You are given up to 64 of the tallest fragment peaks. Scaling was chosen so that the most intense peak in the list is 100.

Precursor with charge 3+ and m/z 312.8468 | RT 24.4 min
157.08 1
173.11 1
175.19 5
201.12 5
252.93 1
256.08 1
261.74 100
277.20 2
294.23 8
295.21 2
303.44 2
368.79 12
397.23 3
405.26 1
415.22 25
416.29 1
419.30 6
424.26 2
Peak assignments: 175.19 [y1+], 261.74 [y4++], 368.79 [y6++], 419.30 [y7++], 201.12 [b2+], 415.22 [b4+], 397.23 [b4-H2O+], 416.29 [b4+ isotope]
Proposed peptide: VTVDPHLR
Estimated probability: 0.99
Mass error: -0.3 ppm
Backbone bonds with an ion: 4 of 7
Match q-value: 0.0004
Order taken from the database: V3-D4, P5-L7

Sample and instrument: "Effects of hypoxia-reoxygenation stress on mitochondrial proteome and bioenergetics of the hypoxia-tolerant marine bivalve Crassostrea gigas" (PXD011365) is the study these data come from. Species sampled: Magallana gigas. Sample details: material: gill mitochondria. The proteins had been digested by trypsin. Acquired with CID fragmentation. Fragment m/z values are accurate only to about 0.5.